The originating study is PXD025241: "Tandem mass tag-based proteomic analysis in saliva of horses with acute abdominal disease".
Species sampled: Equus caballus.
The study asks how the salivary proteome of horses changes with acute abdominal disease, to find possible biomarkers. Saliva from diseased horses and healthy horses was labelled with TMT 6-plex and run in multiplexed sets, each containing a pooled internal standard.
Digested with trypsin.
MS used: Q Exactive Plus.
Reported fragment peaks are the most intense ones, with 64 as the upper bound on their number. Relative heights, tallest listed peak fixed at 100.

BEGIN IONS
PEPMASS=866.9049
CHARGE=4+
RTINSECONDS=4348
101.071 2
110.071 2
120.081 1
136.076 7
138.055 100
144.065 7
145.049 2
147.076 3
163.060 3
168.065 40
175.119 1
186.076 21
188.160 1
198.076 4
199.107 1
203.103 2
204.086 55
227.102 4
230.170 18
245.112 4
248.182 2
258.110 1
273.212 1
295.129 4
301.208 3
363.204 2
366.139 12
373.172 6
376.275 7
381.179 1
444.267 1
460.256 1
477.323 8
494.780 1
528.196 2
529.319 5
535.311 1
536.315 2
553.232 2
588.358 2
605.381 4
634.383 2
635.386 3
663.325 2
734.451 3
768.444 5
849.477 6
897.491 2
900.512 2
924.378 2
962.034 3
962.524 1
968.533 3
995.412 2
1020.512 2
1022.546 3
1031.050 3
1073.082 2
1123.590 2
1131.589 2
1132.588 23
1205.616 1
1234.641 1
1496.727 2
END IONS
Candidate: [+229.1629]-ALDN[+1403.5073]SSLYAEYQTK[+229.1629]
Posterior probability: 90%
Theoretical neutral mass: 3463.5905 Da; Residues whose order the peaks leave open: L2-D3, N4-L7
Labelled peaks: 376.275 -> y1+, 477.323 -> y2+, 605.381 -> y3+, 768.444 -> y4+, 897.491 -> y5+, 968.533 -> y6+, 1131.589 -> y7+, 301.208 -> b1+, 529.319 -> b3+, 588.358 -> y3-NH3+, 273.212 -> a1+, 138.055 -> HexNAc fragment oxonium, 144.065 -> HexNAc fragment oxonium, 168.065 -> HexNAc-2H2O oxonium, 186.076 -> HexNAc-H2O oxonium, 204.086 -> HexNAc oxonium, 366.139 -> HexHexNAc oxonium, 528.196 -> Hex2HexNAc oxonium, 1031.050 -> Y0++, 1132.588 -> Y1++, 1205.616 -> Y1+Fuc++, 101.071 -> imm. Q, 136.076 -> imm. Y, 230.170 -> intact tag